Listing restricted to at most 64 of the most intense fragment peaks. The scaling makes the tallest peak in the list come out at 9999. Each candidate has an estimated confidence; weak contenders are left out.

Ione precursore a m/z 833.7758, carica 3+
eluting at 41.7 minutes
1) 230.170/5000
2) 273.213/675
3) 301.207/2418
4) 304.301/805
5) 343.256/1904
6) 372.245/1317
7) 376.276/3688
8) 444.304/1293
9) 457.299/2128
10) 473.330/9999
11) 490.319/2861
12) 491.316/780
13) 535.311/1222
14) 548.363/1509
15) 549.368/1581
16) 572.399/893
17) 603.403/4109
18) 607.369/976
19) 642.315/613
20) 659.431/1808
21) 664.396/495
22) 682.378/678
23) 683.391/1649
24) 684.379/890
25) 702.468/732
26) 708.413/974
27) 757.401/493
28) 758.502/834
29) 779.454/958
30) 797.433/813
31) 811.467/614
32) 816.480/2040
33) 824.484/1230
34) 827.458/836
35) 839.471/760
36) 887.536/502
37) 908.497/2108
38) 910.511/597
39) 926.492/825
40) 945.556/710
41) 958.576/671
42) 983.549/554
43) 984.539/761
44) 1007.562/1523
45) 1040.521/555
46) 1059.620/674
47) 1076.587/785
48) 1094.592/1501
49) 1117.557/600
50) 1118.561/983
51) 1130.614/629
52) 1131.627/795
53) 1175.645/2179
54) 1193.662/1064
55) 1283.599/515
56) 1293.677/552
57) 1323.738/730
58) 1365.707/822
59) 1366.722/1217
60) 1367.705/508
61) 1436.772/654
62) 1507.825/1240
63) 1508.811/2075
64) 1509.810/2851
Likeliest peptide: (+229.16)-NLPENENNETGLENVINK(+229.16) - 99%
Theoretical neutral mass: 2498.3018 Da | Matched intensity: 26% | Residues whose order the peaks leave open: N1-L2, P3-E4, E6-N7, N8-E9, T10-L12, E13-N14
Assigned peaks:
1) 230.170/5000 cleaved tag
2) 273.213/675 unassigned
3) 301.207/2418 unassigned
4) 304.301/805 unassigned
5) 343.256/1904 unassigned
6) 372.245/1317 unassigned
7) 376.276/3688 y1
8) 444.304/1293 unassigned
9) 457.299/2128 b2
10) 473.330/9999 unassigned
11) 490.319/2861 y2
12) 491.316/780 unassigned
13) 535.311/1222 unassigned
14) 548.363/1509 unassigned
15) 549.368/1581 unassigned
16) 572.399/893 unassigned
17) 603.403/4109 y3
18) 607.369/976 unassigned
19) 642.315/613 unassigned
20) 659.431/1808 unassigned
21) 664.396/495 unassigned
22) 682.378/678 unassigned
23) 683.391/1649 b4
24) 684.379/890 unassigned
25) 702.468/732 y4
26) 708.413/974 unassigned
27) 757.401/493 unassigned
28) 758.502/834 unassigned
29) 779.454/958 unassigned
30) 797.433/813 b5
31) 811.467/614 unassigned
32) 816.480/2040 unassigned
33) 824.484/1230 unassigned
34) 827.458/836 unassigned
35) 839.471/760 unassigned
36) 887.536/502 unassigned
37) 908.497/2108 unassigned
38) 910.511/597 unassigned
39) 926.492/825 unassigned
40) 945.556/710 y6
41) 958.576/671 unassigned
42) 983.549/554 unassigned
43) 984.539/761 unassigned
44) 1007.562/1523 unassigned
45) 1040.521/555 b7
46) 1059.620/674 unassigned
47) 1076.587/785 unassigned
48) 1094.592/1501 unassigned
49) 1117.557/600 unassigned
50) 1118.561/983 unassigned
51) 1130.614/629 unassigned
52) 1131.627/795 unassigned
53) 1175.645/2179 unassigned
54) 1193.662/1064 unassigned
55) 1283.599/515 b9
56) 1293.677/552 unassigned
57) 1323.738/730 unassigned
58) 1365.707/822 unassigned
59) 1366.722/1217 unassigned
60) 1367.705/508 unassigned
61) 1436.772/654 unassigned
62) 1507.825/1240 unassigned
63) 1508.811/2075 unassigned
64) 1509.810/2851 unassigned
Another precursor seems to contribute: (+229.16)-LTYTAEVSVPK(+229.16) [z=2] - b2 444.304, y2 473.330, y3 572.399, b3 607.369, y4 659.431, b4 708.413, y5 758.502, b5 779.454, y6 887.536, b6 908.497, y7 958.576, b7 1007.562, y8 1059.620, b8 1094.592, b9 1193.662, y10 1323.738

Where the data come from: The material is from Rattus norvegicus. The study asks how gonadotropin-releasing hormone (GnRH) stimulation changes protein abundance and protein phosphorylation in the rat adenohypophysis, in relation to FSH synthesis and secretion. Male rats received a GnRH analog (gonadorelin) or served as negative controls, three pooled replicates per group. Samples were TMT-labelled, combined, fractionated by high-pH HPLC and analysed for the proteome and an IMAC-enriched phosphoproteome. The proteins had been digested by trypsin. Tandem mass spectra were obtained on Q Exactive HF by means of HCD fragmentation.